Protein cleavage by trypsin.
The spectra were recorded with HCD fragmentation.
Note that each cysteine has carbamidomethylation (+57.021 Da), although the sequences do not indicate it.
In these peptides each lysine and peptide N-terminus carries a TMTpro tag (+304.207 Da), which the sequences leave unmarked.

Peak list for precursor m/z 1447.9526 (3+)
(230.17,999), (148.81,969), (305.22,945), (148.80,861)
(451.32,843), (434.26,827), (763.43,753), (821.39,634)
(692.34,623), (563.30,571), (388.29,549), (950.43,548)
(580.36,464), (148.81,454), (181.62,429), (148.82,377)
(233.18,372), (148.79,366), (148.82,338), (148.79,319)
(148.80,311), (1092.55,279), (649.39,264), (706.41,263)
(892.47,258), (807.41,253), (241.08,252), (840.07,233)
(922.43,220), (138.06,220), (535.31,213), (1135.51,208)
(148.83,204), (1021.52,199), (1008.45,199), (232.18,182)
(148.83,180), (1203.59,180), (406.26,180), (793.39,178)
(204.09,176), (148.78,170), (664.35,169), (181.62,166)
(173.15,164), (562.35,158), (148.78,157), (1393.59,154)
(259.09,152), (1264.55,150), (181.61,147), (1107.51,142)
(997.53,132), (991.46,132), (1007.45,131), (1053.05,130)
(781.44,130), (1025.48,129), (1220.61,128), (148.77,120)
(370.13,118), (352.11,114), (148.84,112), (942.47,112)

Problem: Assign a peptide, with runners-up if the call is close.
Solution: EEEEEGQEEEEEEDEGVKS[Phospho]DQAEEGGS[Phospho]EK 99%

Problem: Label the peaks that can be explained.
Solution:
mz,ion
241.08,int(EE-H2O)
259.09,int(EE)
305.22,tag ion
406.26,a1+
434.26,b1+
451.32,y1+
535.31,a2+
562.35,y2-H2O+
563.30,b2+
580.36,y2+
649.39,y3-H3PO4+
664.35,a3+
692.34,b3+
706.41,y4-H3PO4+
763.43,y5-H3PO4+
793.39,a4+
821.39,b4+
892.47,y6-H3PO4+
922.43,a5+
950.43,b5+
1007.45,b6+
1008.45,y12-NH3++
1021.52,y7-H3PO4+
1092.55,y8-H3PO4+
1107.51,a7+
1135.51,b7+
1220.61,y9-H3PO4+
1264.55,b8+
1393.59,b9+

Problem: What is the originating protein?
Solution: Neurofilament medium polypeptide (Nefm, P08553), residues 519 to 547.